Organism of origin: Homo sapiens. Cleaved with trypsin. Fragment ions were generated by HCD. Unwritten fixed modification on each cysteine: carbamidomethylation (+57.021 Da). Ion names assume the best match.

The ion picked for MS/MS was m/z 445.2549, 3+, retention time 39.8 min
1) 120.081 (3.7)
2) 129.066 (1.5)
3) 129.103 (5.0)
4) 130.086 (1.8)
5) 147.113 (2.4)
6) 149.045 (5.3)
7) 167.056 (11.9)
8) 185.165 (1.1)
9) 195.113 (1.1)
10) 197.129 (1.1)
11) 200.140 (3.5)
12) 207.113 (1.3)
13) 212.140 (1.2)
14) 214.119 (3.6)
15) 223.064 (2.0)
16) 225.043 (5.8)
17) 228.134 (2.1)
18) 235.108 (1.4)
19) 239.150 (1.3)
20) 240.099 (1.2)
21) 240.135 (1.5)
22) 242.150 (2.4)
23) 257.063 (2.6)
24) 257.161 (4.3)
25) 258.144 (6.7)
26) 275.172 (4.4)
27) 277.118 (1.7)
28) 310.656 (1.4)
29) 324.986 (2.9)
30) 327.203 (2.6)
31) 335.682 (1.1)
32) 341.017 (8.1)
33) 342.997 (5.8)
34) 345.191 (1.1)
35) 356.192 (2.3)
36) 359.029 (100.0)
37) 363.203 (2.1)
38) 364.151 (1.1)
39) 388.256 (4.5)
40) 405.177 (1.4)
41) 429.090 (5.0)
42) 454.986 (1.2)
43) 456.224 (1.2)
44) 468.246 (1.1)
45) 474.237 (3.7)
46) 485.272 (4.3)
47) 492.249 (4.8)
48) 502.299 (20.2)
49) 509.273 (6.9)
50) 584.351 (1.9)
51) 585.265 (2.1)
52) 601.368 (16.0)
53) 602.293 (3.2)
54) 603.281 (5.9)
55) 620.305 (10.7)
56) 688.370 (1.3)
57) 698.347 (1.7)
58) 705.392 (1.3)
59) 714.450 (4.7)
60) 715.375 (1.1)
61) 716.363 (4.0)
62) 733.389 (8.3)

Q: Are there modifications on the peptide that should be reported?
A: No, none to report.

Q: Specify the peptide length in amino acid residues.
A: The peptide has 11 residues.

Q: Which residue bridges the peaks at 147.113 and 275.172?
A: The peaks are 128.059 apart, matching glutamine (Q) with residue mass 128.059.

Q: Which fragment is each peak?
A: 147.113: y1 +K, 275.172: y2 +Q, 388.256: y3 +L, 502.299: y4 +N, 601.368: y5 +V, 714.450: y6 +L, 363.203: b3 +KSF, 492.249: b4 +E, 620.305: b5 +Q, 310.656: b5^2+, 733.389: b6 +L, 129.103: y1-H2O, 130.086: y1-NH3, 257.161: y2-H2O, 258.144: y2-NH3, 485.272: y4-NH3, 345.191: b3-H2O, 474.237: b4-H2O, 602.293: b5-H2O, 603.281: b5-NH3, 715.375: b6-H2O, 716.363: b6-NH3, 705.392: a6, 327.203: internal-LVN, 356.192: internal-NLQ, 364.151: internal-SFE, 405.177: internal-FEQ, 120.081: Imm-F

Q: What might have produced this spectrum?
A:
* KSFEQLVNLQK - almost certain

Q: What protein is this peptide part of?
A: Chromodomain-helicase-DNA-binding protein 1-like (CHD1L, Q86WJ1), residues 590 to 600.

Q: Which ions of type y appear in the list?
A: y1, y2, y3, y4, y5 and y6.

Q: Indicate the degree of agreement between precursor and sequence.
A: The computed m/z is 445.2540; the error is therefore +2.0 ppm.

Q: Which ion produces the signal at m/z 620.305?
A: The m/z 620.305 peak is b5, meaning the first 5 residues (KSFEQ), charge 1+.